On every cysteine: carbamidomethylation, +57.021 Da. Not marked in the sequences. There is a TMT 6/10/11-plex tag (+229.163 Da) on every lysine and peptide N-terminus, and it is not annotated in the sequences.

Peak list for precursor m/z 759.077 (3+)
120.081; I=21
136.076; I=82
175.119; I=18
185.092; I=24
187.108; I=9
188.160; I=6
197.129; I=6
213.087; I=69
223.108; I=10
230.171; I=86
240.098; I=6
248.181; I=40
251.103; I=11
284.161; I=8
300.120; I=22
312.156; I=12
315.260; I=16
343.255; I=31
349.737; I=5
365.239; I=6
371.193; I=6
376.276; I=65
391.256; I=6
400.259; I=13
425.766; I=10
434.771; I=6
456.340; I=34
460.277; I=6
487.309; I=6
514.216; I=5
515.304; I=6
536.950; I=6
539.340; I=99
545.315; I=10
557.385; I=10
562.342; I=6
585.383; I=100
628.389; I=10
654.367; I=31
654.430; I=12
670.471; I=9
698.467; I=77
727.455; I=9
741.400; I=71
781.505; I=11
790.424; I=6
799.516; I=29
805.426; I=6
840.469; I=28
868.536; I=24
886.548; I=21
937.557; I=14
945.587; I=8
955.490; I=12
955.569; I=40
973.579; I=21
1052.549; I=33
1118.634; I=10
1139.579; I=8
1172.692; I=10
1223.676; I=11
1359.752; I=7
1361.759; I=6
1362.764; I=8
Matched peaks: 136.076 is immonium Y, 185.092 is SP internal, 187.108 is VS internal, 213.087 is PD internal, 223.108 is SY-CO internal, 230.171 is intact tag, 251.103 is SY internal, 300.120 is SPD internal, 312.156 is PDV internal, 315.260 is a1+, 343.255 is b1+, 376.276 is y1+, 456.340 is b2+, 514.216 is PDVSD internal, 539.340 is y2+, 557.385 is a3+, 585.383 is b3+, 654.367 is y3+, 670.471 is a4+, 698.467 is b4+, 741.400 is y4+, 781.505 is b5-H2O+, 799.516 is b5+, 840.469 is y5+, 868.536 is b6-H2O+, 886.548 is b6+, 945.587 is a7+, 955.490 is y6+, 955.569 is b7-H2O+, 973.579 is b7+, 1052.549 is y7+, 1118.634 is b8-H2O+, 1139.579 is y8+, 1223.676 is b9+
Proposed sequence: LLELTSSYSPDVSDYK, probability 99%
Theoretical neutral mass: 2274.2037 Da
Intensity explained: 80%
Bonds covered: 15 of 15
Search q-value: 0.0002
From protein: Coilin (COIL, P38432)
Location: 481-496
Residues the ladder does not order: none

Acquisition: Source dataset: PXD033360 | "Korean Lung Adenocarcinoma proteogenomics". The sample was prepared from Homo sapiens. Sample conditions: material: lung tissue; clinical group: never-smoker lung adenocarcinoma without EGFR or ALK alteration; extract: tryptic peptides, high-pH reversed-phase fraction, global proteome; fraction: 4. The protease here was trypsin. The mass spectrometer used was Q Exactive, with HCD as the fragmentation method.